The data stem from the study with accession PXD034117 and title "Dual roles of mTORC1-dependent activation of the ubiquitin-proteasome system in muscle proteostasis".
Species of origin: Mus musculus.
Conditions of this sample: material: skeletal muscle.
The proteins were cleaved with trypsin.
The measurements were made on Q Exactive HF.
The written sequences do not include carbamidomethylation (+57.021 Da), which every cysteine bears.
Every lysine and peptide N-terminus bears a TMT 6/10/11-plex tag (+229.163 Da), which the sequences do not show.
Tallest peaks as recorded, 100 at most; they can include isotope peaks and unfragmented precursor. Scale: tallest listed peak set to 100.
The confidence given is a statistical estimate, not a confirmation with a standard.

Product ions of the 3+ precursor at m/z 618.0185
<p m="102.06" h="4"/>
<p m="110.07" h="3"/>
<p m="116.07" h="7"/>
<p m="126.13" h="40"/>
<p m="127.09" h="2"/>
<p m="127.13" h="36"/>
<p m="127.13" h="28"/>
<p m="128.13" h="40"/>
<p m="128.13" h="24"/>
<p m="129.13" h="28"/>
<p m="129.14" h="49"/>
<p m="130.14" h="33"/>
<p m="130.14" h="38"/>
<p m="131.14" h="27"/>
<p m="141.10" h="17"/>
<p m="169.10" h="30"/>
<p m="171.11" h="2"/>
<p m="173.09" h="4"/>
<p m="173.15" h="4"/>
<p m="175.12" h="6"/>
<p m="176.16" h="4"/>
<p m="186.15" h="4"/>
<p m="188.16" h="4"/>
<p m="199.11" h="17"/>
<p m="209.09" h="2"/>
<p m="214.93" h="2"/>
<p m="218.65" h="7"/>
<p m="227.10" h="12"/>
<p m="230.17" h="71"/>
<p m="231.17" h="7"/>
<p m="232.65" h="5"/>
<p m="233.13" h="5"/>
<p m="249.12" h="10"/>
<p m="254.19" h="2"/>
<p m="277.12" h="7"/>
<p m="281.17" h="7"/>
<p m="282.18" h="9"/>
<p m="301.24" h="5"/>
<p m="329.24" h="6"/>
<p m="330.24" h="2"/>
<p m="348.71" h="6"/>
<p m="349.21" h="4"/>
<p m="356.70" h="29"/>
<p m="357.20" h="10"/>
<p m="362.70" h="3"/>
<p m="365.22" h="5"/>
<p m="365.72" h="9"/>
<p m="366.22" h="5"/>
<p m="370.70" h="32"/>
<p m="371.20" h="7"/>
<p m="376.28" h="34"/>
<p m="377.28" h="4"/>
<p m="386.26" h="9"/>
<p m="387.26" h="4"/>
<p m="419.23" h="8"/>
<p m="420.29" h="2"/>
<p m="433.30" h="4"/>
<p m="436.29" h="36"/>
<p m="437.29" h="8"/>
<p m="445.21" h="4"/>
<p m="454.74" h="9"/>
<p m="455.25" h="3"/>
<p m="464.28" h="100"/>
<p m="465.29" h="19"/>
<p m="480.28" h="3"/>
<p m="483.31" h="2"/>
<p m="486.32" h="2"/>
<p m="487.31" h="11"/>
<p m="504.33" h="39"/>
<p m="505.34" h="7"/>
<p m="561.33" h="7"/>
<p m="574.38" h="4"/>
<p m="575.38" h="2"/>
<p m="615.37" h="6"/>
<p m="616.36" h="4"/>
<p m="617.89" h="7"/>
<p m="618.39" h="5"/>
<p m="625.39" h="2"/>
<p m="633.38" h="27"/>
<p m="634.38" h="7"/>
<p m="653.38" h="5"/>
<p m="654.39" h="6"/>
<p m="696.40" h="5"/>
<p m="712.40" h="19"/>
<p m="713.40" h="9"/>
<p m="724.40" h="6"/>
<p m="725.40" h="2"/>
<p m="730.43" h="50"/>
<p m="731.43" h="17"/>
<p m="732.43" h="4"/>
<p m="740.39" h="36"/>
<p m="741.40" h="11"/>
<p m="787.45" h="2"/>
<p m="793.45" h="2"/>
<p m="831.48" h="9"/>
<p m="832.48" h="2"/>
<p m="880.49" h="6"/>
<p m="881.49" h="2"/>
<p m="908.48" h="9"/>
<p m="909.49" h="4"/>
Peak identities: 376.28 y1 +K | 504.33 y2 +Q | 633.38 y3 +E | 730.43 y4 +P | 365.72 y4++ | 831.48 y5 +T | 486.32 y2-H2O | 487.31 y2-NH3 | 615.37 y3-H2O | 616.36 y3-NH3 | 282.18 PAL internal | 102.06 imm E | 230.17 intact tag | 126.13 reporter ion | 127.13 reporter ion | 127.13 reporter ion | 128.13 reporter ion | 128.13 reporter ion | 129.13 reporter ion | 129.14 reporter ion | 130.14 reporter ion | 130.14 reporter ion | 131.14 reporter ion | 231.17 intact tag isotope | 366.22 y4++ isotope | 377.28 y1 isotope | 505.34 y2 isotope | 634.38 y3 isotope | 731.43 y4 isotope | 732.43 y4 2nd isotope | 832.48 y5 isotope
Sequences that fit:
1. SYPYPALTPEQK [0.99]
PTMs: only the fixed ones
Precursor mass error: +8.2 ppm
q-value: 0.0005
Taxon: Mus musculus
Order not fixed by the main ion series: S1-L7